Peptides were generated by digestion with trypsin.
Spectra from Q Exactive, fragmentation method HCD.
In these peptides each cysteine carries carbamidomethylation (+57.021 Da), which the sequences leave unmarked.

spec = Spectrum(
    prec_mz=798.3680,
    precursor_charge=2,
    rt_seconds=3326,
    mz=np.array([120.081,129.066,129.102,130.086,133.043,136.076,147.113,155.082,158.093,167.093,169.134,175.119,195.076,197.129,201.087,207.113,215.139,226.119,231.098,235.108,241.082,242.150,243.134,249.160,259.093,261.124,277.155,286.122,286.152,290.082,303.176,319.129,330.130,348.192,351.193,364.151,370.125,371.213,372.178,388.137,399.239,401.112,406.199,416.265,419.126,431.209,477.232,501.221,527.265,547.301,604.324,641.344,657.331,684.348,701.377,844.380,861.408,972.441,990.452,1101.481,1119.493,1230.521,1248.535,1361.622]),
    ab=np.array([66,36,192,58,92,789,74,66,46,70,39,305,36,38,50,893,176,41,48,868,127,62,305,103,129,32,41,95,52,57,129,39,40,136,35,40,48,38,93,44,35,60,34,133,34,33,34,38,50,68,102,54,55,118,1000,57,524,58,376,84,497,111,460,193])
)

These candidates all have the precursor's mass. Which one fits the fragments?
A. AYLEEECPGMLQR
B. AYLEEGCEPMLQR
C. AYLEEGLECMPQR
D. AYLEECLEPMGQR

Candidate A, AYLEEECPGMLQR. b and y ions that find a matching peak: 16 for A, 11 for B, 9 for C and 9 for D.

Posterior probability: 99%
Peak labels:
* 133.04 = imm. C(cam)
* 136.08 = imm. Y
* 155.08 = int(PG)
* 158.09 = y1-NH3
* 175.12 = y1
* 207.11 = a2
* 215.14 = int(LE-CO)
* 231.10 = int(EE-CO)
* 235.11 = b2
* 241.08 = int(EE-H2O)
* 242.15 = int(LQ)
* 243.13 = int(LE)
* 249.16 = int(YL-CO)
* 259.09 = int(EE)
* 277.16 = int(YL)
* 286.12 = int(PGM)
* 286.15 = y2-NH3
* 290.08 = int(EC)
* 303.18 = y2
* 348.19 = b3
* 351.19 = y6++
* 370.13 = int(EEE-H2O)
* 372.18 = int(LEE)
* 388.14 = int(EEE)
* 399.24 = y3-NH3
* 401.11 = int(EEC-H2O)
* 406.20 = int(YLE)
* 416.27 = y3
* 419.13 = int(EEC)
* 431.21 = y7++
* 477.23 = b4
* 501.22 = int(LEEE)
* 527.27 = int(PGMLQ)
* 547.30 = y4
* 604.32 = y5
* 684.35 = y6-NH3
* 701.38 = y6
* 844.38 = y7-NH3
* 861.41 = y7
* 972.44 = y8-H2O
* 990.45 = y8
* 1101.48 = y9-H2O
* 1119.49 = y9
* 1230.52 = y10-H2O
* 1248.54 = y10
* 1361.62 = y11